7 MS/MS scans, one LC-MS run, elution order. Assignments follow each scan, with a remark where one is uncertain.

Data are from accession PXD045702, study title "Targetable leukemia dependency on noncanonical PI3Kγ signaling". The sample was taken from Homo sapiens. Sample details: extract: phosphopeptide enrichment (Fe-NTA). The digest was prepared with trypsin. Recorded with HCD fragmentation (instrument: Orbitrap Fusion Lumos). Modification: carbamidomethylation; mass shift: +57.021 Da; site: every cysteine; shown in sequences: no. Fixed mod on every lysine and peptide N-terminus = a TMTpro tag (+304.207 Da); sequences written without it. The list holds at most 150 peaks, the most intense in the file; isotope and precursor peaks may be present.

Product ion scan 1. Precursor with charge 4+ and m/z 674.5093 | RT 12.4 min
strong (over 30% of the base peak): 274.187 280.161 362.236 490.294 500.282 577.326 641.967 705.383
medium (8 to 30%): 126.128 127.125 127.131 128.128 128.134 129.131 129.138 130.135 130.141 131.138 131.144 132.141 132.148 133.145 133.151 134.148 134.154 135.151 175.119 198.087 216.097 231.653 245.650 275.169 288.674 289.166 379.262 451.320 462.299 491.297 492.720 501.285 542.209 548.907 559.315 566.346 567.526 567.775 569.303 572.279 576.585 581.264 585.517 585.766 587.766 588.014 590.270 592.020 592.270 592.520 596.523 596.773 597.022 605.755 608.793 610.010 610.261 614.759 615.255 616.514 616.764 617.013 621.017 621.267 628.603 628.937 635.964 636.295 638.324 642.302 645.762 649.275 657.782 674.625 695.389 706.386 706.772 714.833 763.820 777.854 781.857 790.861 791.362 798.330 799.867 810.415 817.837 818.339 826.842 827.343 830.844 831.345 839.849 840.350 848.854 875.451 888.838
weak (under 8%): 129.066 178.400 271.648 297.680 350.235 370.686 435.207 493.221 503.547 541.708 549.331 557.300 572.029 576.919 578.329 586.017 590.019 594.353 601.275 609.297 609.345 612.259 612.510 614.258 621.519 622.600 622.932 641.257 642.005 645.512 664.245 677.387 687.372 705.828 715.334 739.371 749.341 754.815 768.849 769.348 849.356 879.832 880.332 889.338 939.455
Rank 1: GQSQTS(ph)PDHRS(ph)DTS(ph)S(ph)PEVR (prob. 55%); else GQSQTS(ph)PDHRSDT(ph)S(ph)S(ph)PEVR (prob. 15%); else GQSQTS(ph)PDHRS(ph)DT(ph)SS(ph)PEVR (prob. 10%); else GQSQT(ph)SPDHRS(ph)DTS(ph)S(ph)PEVR (prob. 5%)
Too few site-determining ions to place the modification firmly.
Labelled peaks for the first candidate: b2+ = 490.294 | y4+ = 500.282 | y2+ = 274.187 | b3+ = 577.326 | b4+ = 705.383 | b1+ = 362.236 | y1+ = 175.119 | b3-H2O+ = 559.315 | b6-H3PO4+ = 875.451 | y4+ isotope = 501.285 | b2+ isotope = 491.297 | y5-H3PO4+ = 569.303 | reporter ion = 130.135 | a2+ = 462.299 | reporter ion = 132.148 | reporter ion = 128.128 | reporter ion = 131.138 | reporter ion = 133.145 | reporter ion = 132.141 | reporter ion = 131.144 | reporter ion = 130.141 | y11-H3PO4++ = 706.772 | reporter ion = 127.125 | reporter ion = 134.148 | reporter ion = 126.128 | reporter ion = 133.151 | reporter ion = 127.131 | reporter ion = 128.134 | reporter ion = 129.138 | y5-H2O+ = 649.275 | reporter ion = 129.131 | b4+ isotope = 706.386 | reporter ion = 134.154 | reporter ion = 135.151 | a4+ = 677.387 | a3+ = 549.331 | b3+ isotope = 578.329 | b4-H2O+ = 687.372

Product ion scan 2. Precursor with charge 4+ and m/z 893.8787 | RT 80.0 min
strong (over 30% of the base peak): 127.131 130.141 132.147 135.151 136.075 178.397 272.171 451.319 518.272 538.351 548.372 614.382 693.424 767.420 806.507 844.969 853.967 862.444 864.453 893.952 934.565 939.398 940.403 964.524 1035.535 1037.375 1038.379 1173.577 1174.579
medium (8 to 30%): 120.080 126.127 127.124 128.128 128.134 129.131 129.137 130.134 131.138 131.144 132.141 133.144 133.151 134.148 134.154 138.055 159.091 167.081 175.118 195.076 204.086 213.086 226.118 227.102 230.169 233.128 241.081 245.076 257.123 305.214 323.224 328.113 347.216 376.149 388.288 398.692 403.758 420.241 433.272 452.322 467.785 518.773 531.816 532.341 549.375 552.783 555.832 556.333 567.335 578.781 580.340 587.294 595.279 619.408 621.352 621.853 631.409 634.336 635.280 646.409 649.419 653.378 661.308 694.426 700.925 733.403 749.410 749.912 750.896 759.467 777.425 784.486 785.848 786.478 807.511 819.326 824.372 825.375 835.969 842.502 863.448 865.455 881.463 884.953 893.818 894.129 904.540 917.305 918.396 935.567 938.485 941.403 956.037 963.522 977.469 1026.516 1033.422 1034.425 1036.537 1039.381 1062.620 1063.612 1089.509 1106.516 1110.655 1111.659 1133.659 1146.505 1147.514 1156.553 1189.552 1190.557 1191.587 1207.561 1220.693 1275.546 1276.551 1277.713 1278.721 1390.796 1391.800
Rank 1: DGDS(ph)YDPYDFS(ph)DTEEEMPQVHTPK isolated at M+2 (prob. 60%); else DGDS(ph)YDPYDFSDT(ph)EEEMPQVHTPK isolated at M+2 (prob. 20%); else DGDS(ph)YDPY(ph)DFSDTEEEMPQVHTPK isolated at M+2 (prob. 10%)
Too few site-determining ions to place the modification firmly.
Labelled peaks for the first candidate: y2+ = 548.372 | y1+ = 451.319 | b6-H3PO4+ = 939.398 | b6+ = 1037.375 | b6-H3PO4+ isotope = 940.403 | reporter ion = 127.131 | b6+ isotope = 1038.379 | reporter ion = 132.147 | reporter ion = 130.141 | reporter ion = 135.151 | Imm-Y = 136.075 | reporter ion = 133.151 | reporter ion = 130.134 | internal-YDP = 376.149 | reporter ion = 133.144 | reporter ion = 127.124 | reporter ion = 134.154 | reporter ion = 132.141 | reporter ion = 134.148 | y7++ = 555.832 | reporter ion = 128.128 | reporter ion = 128.134 | reporter ion = 129.131 | reporter ion = 131.138 | reporter ion = 131.144 | y2+ isotope = 549.375 | reporter ion = 129.137 | reporter ion = 126.127 | y4+ = 786.478 | cleaved tag = 305.214 | Imm-F = 120.080 | y7+ = 1110.655 | y3+ = 649.419 | y3-H2O+ = 631.409 | b6-H3PO4+ 2nd isotope = 941.403 | y8++ isotope = 621.853 | b5-H3PO4+ = 824.372 | y7+ isotope = 1111.659 | y1+ isotope = 452.322 | b1+ = 420.241 | y7++ isotope = 556.333 | b4-H3PO4+ = 661.308 | b5-H3PO4+ isotope = 825.375 | y8++ = 621.352 | b6+ 2nd isotope = 1039.381

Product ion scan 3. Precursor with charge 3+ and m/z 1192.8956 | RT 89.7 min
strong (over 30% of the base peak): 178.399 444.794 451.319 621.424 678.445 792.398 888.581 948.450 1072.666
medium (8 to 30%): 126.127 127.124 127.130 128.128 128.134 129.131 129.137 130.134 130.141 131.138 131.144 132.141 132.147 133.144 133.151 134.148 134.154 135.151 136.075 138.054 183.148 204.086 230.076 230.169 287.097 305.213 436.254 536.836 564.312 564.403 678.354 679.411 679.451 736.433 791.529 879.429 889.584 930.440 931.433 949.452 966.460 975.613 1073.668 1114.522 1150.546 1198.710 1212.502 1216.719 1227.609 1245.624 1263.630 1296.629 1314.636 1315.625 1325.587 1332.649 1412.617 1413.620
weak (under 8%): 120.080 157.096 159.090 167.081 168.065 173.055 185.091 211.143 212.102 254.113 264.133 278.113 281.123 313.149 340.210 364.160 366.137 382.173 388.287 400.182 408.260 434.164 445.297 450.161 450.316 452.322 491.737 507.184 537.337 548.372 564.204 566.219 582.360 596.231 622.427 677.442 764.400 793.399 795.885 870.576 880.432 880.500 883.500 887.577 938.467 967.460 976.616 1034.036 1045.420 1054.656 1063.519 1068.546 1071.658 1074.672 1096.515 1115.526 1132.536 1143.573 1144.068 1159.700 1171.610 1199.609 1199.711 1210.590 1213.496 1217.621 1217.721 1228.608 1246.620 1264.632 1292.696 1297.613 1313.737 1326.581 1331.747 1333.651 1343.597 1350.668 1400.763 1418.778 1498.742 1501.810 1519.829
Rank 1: MQNNSSPSIS(ph)PNTS(ph)FTSDGSPSPLGGIK isolated at M+1 (prob. 25%); else MQNNSSPSIS(ph)PNT(ph)SFTSDGSPSPLGGIK isolated at M+1 (prob. 15%); else MQNNSSPSISPNT(ph)S(ph)FTSDGSPSPLGGIK isolated at M+1 (prob. 10%); else MQNNSSPS(ph)IS(ph)PNTSFTSDGSPSPLGGIK isolated at M+1 (prob. 5%)
Too few site-determining ions to place the modification firmly.
Labelled peaks for the first candidate: y4+ = 678.445 | y1+ = 451.319 | y6+ = 888.581 | y8+ = 1072.666 | b6-H2O+ = 948.450 | b4+ = 792.398 | y6++ = 444.794 | y3+ = 621.424 | y8+ isotope = 1073.668 | b6+ = 966.460 | reporter ion = 131.138 | y6+ isotope = 889.584 | reporter ion = 130.134 | reporter ion = 127.124 | reporter ion = 130.141 | reporter ion = 128.134 | reporter ion = 129.131 | reporter ion = 131.144 | reporter ion = 133.151 | y7+ = 975.613 | reporter ion = 132.147 | reporter ion = 128.128 | reporter ion = 133.144 | reporter ion = 134.148 | y8++ = 536.836 | reporter ion = 132.141 | reporter ion = 134.154 | reporter ion = 127.130 | y10+ = 1216.719 | b6-H2O+ isotope = 949.452 | reporter ion = 135.151 | b5+ = 879.429 | b1+ = 436.254 | y2+ = 564.403 | y5+ = 791.529 | reporter ion = 126.127 | reporter ion = 129.137 | b10-H2O+ = 1412.617 | b2+ = 564.312 | cleaved tag = 305.213 | y10-H2O+ = 1198.710 | b3+ = 678.354 | internal-PL-CO = 183.148 | b10-H3PO4+ = 1332.649 | b8+ = 1150.546 | b10-H2O+ isotope = 1413.620 | b9+ = 1263.630 | y4+ isotope = 679.451 | b9-H2O+ = 1245.624 | b4+ isotope = 793.399 | internal-SP = 185.091 | y1+ isotope = 452.322 | y8-H2O+ = 1054.656 | y12+ = 1418.778 | y8++ isotope = 537.337 | internal-PL = 211.143 | b8-H2O+ = 1132.536 | internal-SP-H2O = 167.081 | b6+ isotope = 967.460 | a6+ = 938.467 | y6++ isotope = 445.297 | internal-PN = 212.102 | internal-SP-CO = 157.096 | y12-H2O+ = 1400.763 | y3+ isotope = 622.427 | y11+ = 1331.747 | y8+ 2nd isotope = 1074.672 | y9+ = 1159.700 | y13-H2O+ = 1501.810 | internal-DG = 173.055 | y7+ isotope = 976.616 | y11-H2O+ = 1313.737 | internal-PNT = 313.149 | Imm-F = 120.080 | a1+ = 408.260 | b9-H2O+ isotope = 1246.620 | y10+ isotope = 1217.721 | b5+ isotope = 880.432 | y13+ = 1519.829 | b10-H3PO4+ isotope = 1333.651 | b9+ isotope = 1264.632 | b7+ = 1063.519 | a4+ = 764.400 | y10-H2O+ isotope = 1199.711

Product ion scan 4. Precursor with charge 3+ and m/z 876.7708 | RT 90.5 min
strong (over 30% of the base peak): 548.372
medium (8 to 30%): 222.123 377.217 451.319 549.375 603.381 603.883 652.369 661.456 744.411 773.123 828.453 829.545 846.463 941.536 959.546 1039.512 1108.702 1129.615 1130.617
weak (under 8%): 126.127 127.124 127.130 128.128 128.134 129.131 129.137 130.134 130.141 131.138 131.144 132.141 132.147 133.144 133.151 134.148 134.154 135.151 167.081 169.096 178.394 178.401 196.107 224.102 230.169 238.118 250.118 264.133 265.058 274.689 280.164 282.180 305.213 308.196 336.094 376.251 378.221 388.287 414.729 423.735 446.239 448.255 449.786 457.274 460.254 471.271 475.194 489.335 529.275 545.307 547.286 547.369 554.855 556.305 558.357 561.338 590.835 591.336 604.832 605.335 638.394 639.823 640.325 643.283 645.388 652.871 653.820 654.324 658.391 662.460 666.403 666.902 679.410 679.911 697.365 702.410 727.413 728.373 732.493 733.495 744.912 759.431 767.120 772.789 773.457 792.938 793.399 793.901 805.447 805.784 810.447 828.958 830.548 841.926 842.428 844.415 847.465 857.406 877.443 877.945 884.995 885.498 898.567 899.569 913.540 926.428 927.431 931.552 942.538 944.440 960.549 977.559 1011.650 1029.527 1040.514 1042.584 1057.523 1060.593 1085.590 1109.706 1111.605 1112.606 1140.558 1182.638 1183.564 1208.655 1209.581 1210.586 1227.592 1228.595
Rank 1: ALS(ph)SGGSITS(ph)PPLS(ph)PALPK (prob. 85%); else ALSS(ph)GGSITS(ph)PPLS(ph)PALPK (prob. 15%)
Too few site-determining ions to place the modification firmly.
Labelled peaks for the first candidate: y2+ = 548.372 | y5+ = 829.545 | b8-H3PO4+ = 959.546 | y9-H3PO4++ = 603.381 | y2+ isotope = 549.375 | y3+ = 661.456 | y8-H3PO4+ = 1108.702 | b8-H2O+ = 1039.512 | y9++ = 652.369 | b7-H3PO4+ = 846.463 | y9-H3PO4++ isotope = 603.883 | y1+ = 451.319 | y6-H3PO4+ = 898.567 | b7-H2O+ = 926.428 | y8-H3PO4+ isotope = 1109.706 | y9++ isotope = 652.871 | b8-H3PO4+ isotope = 960.549 | b10-H3PO4+ = 1227.592 | y5+ isotope = 830.548 | b2+ = 489.335 | y4+ = 732.493 | reporter ion = 130.134 | reporter ion = 131.144 | reporter ion = 132.147 | internal-PA = 169.096 | b1+ = 376.251 | reporter ion = 130.141 | reporter ion = 134.154 | reporter ion = 127.130 | reporter ion = 128.134 | reporter ion = 133.151 | b3-H3PO4+ = 558.357 | reporter ion = 133.144 | reporter ion = 127.124 | reporter ion = 131.138 | reporter ion = 129.131 | reporter ion = 126.127 | b6-H3PO4+ = 759.431 | b8+ = 1057.523 | reporter ion = 132.141 | reporter ion = 128.128 | b8-H2O+ isotope = 1040.514 | reporter ion = 129.137 | reporter ion = 135.151 | y7-H3PO4+ = 1011.650 | cleaved tag = 305.213 | b9-H3PO4+ = 1060.593 | reporter ion = 134.148 | b7-H3PO4+ isotope = 847.465 | b10-H3PO4+ isotope = 1228.595 | internal-PAL = 282.180 | b9-H2O+ = 1140.558 | internal-S(ph)PA = 336.094 | b4-H3PO4+ = 645.388 | b7+ = 944.440 | y3+ isotope = 662.460 | internal-PPLS(ph)PA = 643.283 | y6-H3PO4+ isotope = 899.569 | internal-PPL = 308.196 | y2++ = 274.689 | y6-H3PO4++ = 449.786 | a8+ = 1029.527 | b6+ = 857.406 | y4+ isotope = 733.495 | y8-H3PO4++ = 554.855 | internal-S(ph)PPL = 475.194 | b5-H3PO4+ = 702.410 | b7-H2O+ isotope = 927.431 | internal-S(ph)P = 265.058

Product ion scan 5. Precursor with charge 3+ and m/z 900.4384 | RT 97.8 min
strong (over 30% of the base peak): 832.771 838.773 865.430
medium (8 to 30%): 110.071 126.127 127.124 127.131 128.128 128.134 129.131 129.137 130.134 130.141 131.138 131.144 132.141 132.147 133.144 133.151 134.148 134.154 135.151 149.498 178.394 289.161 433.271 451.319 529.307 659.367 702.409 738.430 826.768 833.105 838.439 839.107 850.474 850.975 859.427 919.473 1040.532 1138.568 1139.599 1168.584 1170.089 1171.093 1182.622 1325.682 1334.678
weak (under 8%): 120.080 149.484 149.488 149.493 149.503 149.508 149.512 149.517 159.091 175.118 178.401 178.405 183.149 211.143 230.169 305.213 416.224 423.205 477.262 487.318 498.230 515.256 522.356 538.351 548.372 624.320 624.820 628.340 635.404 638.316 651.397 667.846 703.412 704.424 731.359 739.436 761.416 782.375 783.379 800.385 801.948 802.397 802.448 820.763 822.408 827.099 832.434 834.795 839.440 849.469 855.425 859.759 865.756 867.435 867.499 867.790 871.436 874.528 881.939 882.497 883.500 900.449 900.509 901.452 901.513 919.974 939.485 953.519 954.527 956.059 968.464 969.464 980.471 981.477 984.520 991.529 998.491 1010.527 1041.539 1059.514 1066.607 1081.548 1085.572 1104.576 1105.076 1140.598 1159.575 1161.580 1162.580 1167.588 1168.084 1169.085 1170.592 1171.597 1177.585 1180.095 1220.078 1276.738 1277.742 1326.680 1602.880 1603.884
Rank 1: SFSTGS(ph)DLGHWVTTPPDIPGSR isolated at M+1 (prob. 40%); else SFS(ph)TGSDLGHWVTTPPDIPGSR isolated at M+1 (prob. 30%); else S(ph)FSTGSDLGHWVTTPPDIPGSR isolated at M+1 (prob. 15%); else SFST(ph)GSDLGHWVTTPPDIPGSR isolated at M+1 (prob. 15%)
Too few site-determining ions to place the modification firmly.
Labelled peaks for the first candidate: y16-H2O++ = 865.430 | y8+ = 838.439 | y11+ = 1139.599 | y10+ = 1040.532 | reporter ion = 134.154 | reporter ion = 129.131 | reporter ion = 135.151 | y5+ = 529.307 | b20-H3PO4++ 2nd isotope = 1171.093 | reporter ion = 133.144 | reporter ion = 127.124 | reporter ion = 130.141 | reporter ion = 133.151 | reporter ion = 130.134 | reporter ion = 126.127 | reporter ion = 129.137 | reporter ion = 128.134 | reporter ion = 132.147 | reporter ion = 131.138 | b20-H3PO4++ = 1170.089 | reporter ion = 134.148 | reporter ion = 127.131 | b9-H3PO4+ = 1138.568 | reporter ion = 132.141 | reporter ion = 128.128 | reporter ion = 131.144 | y12+ = 1325.682 | Imm-H = 110.071 | b20-H3PO4++ isotope = 1170.592 | b10-H3PO4++ = 638.316 | Imm-F = 120.080 | y4+ = 416.224 | b20-H3PO4++ 3rd isotope = 1171.597 | y11+ isotope = 1140.598 | y10+ isotope = 1041.539 | y8+ isotope = 839.440 | y9+ = 939.485 | y1+ = 175.118 | b11-H3PO4++ = 731.359 | parent-H3PO4+++ = 867.435 | b8-H3PO4+ = 1081.548 | y12+ isotope = 1326.680 | cleaved tag = 305.213 | b14-H3PO4++ = 881.939 | Imm-W = 159.091 | b7-H3PO4+ = 968.464 | b7-H3PO4+ isotope = 969.464

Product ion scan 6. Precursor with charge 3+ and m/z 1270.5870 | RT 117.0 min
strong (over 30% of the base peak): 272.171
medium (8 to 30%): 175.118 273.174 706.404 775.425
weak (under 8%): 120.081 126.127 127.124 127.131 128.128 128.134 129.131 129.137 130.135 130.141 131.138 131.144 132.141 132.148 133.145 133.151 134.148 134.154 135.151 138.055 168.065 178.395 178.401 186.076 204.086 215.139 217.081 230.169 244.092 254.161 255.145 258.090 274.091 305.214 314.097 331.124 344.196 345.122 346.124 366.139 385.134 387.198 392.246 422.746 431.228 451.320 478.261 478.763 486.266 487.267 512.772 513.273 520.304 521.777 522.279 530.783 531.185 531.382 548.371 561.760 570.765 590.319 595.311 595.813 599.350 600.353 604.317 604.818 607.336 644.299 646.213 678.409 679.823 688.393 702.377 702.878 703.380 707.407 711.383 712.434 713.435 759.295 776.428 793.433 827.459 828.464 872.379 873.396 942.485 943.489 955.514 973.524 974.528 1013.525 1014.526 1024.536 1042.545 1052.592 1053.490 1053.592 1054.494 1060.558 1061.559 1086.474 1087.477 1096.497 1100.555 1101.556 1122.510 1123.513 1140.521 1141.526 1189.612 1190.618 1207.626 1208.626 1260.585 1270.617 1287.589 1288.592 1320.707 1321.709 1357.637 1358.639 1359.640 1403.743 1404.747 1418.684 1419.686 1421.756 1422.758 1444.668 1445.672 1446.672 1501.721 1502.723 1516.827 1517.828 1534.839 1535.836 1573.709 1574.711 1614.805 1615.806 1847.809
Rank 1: SQSVS(ph)PTSFLTISNEGSEESPCSADDLLVDPR isolated at M+1 (prob. 95%)
Labelled peaks: y2+ = 272.171 | b5-H3PO4+ = 775.425 | y2+ isotope = 273.174 | b4+ = 706.404 | y1+ = 175.118 | y12+ = 1357.637 | y12+ isotope = 1358.639 | y3+ = 387.198 | b5-H3PO4+ isotope = 776.428 | y13+ isotope = 1445.672 | b3+ = 607.336 | b7-H2O+ = 1053.490 | b10-H3PO4+ = 1320.707 | b2+ = 520.304 | y13+ = 1444.668 | y6+ = 712.434 | y5+ = 599.350 | b11-H2O+ = 1501.721 | b8-H2O+ = 1140.521 | y2-NH3+ = 255.145 | y7+ = 827.459 | b9-H2O+ = 1287.589 | reporter ion = 130.135 | b10-H3PO4+ isotope = 1321.709 | b11-H2O+ isotope = 1502.723 | y8+ = 942.485 | y10+ = 1100.555 | b10+ = 1418.684 | reporter ion = 129.131 | b9-H3PO4+ = 1207.626 | b12-H2O+ isotope = 1615.806 | reporter ion = 127.131 | y12+ 2nd isotope = 1359.640 | internal-PCSADD = 646.213 | b4+ isotope = 707.407 | reporter ion = 132.148 | b8-H2O+ isotope = 1141.526 | reporter ion = 132.141 | y4+ = 486.266 | reporter ion = 134.148 | reporter ion = 131.144 | internal-PCSAD = 531.185 | b10+ isotope = 1419.686 | b1+ = 392.246 | reporter ion = 133.145 | b7-H2O+ isotope = 1054.494 | reporter ion = 131.138 | reporter ion = 130.141 | reporter ion = 134.154 | reporter ion = 135.151 | b12-H2O+ = 1614.805 | reporter ion = 129.137 | b9-H2O+ isotope = 1288.592 | b4-H2O+ = 688.393 | y5+ isotope = 600.353 | Imm-F = 120.081 | y14+ = 1573.709 | b8-H3PO4+ = 1060.558 | b9-H3PO4+ isotope = 1208.626 | reporter ion = 133.151 | reporter ion = 127.124 | b11-H3PO4+ = 1421.756 | a4+ = 678.409 | internal-PC = 258.090 | reporter ion = 128.134 | reporter ion = 128.128 | y14+ isotope = 1574.711 | y10+ isotope = 1101.556 | b7-H3PO4+ = 973.524 | y9+ = 1013.525 | reporter ion = 126.127 | b12-H3PO4+ isotope = 1535.836 | cleaved tag = 305.214 | b11-H3PO4+ isotope = 1422.758 | b12-H3PO4+ = 1534.839 | y6+ isotope = 713.435 | y11+ = 1260.585 | y8+ isotope = 943.489 | y7+ isotope = 828.464 | b5+ = 873.396 | y2-H2O+ = 254.161 | y9+ isotope = 1014.526 | internal-SE = 217.081 | b8-H3PO4+ isotope = 1061.559 | internal-NE = 244.092 | internal-SPC = 345.122 | internal-SNE = 331.124 | y13+ 2nd isotope = 1446.672 | b7-H3PO4+ isotope = 974.528 | internal-SEE = 346.124 | internal-LT = 215.139

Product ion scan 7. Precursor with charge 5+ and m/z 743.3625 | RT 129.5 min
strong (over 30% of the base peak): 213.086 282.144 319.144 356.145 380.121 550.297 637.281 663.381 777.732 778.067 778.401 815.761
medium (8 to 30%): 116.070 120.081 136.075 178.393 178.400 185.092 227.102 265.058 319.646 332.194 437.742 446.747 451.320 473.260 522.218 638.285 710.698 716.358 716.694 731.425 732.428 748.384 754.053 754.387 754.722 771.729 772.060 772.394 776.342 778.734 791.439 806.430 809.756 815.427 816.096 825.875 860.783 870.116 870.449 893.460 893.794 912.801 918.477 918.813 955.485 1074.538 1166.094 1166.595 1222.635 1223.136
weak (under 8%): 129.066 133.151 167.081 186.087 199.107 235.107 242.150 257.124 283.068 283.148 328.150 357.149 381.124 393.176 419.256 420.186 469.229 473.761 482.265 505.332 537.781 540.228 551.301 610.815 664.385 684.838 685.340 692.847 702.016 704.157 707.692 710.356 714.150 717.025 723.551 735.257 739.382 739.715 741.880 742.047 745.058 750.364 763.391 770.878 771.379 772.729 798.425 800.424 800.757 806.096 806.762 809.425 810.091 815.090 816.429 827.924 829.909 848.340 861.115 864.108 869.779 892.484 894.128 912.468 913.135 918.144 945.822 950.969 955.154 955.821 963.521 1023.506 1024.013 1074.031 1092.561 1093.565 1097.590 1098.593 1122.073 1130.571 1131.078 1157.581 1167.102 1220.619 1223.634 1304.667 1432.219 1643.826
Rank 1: GGMIQTAEQYQFLHHTLALYAGQLPEEPS(ph)P isolated at M+2 (prob. 75%); else GGMIQTAEQYQFLHHTLALYAGQ(deam)LPEEPS(ph)P isolated at M+1 (prob. 20%)
A deamidated peptide is hard to tell from a heavier isotope of the unmodified one.
Labelled peaks for the first candidate: b18+++ isotope = 778.067 | y3-H3PO4+ = 282.144 | b18+++ = 777.732 | b19+++ isotope = 815.761 | b18+++ 2nd isotope = 778.401 | b3+ = 550.297 | y6-H3PO4+ = 637.281 | y3+ = 380.121 | internal-PEE = 356.145 | b4+ = 663.381 | b19+++ = 815.427 | b18++ isotope = 1166.595 | internal-PE = 227.102 | b19+++ 2nd isotope = 816.096 | Imm-Y = 136.075 | y2-H2O+ = 265.058 | y1+ = 116.070 | y2-H3PO4+ = 185.092 | Imm-F = 120.081 | b21+++ isotope = 893.794 | b20+++ isotope = 870.116 | b17+++ isotope = 754.387 | b23+++ isotope = 955.485 | b19++ isotope = 1223.136 | y6-H3PO4+ isotope = 638.285 | b16+++ = 716.358 | b18+++ 3rd isotope = 778.734 | b17+++ 2nd isotope = 754.722 | b18++ = 1166.094 | b5+ = 791.439 | b16+++ isotope = 716.694 | b19++ = 1222.635 | b22+++ isotope = 912.801 | b16++ isotope = 1074.538 | b20+++ 2nd isotope = 870.449 | b17+++ = 754.053 | b21+++ = 893.460 | y6+ = 735.257 | b8+ = 1092.561 | b20+++ = 869.779 | b22+++ 2nd isotope = 913.135 | b3+ isotope = 551.301 | b4+ isotope = 664.385 | internal-GQ = 186.087 | b22+++ = 912.468 | b17++ isotope = 1131.078 | internal-PE-CO = 199.107 | b23+++ 2nd isotope = 955.821 | b19++ 2nd isotope = 1223.634 | b23+++ = 955.154 | b21+++ 2nd isotope = 894.128 | b7+ = 963.521 | b17++ = 1130.571 | b19+++ 3rd isotope = 816.429 | y7-H3PO4+ = 750.364 | b6+ = 892.484 | internal-YA = 235.107 | internal-AGQ = 257.124 | y5-H3PO4+ = 540.228 | b18++ 2nd isotope = 1167.102 | b2+ = 419.256 | y3+ isotope = 381.124 | b8+ isotope = 1093.565 | b9+ = 1220.619 | internal-LPEE = 469.229 | internal-AG = 129.066 | b15++ = 1023.506 | b16+++ 2nd isotope = 717.025 | b17-NH3++ = 1122.073 | b16++ = 1074.031 | internal-IQ = 242.150 | b15++ isotope = 1024.013 | y3-H3PO4+ isotope = 283.148 | reporter ion = 133.151 | b18-NH3++ = 1157.581 | b23++ = 1432.219 | internal-QYQ = 420.186 | y7+ = 848.340 | internal-PEE isotope = 357.149 | y2+ = 283.068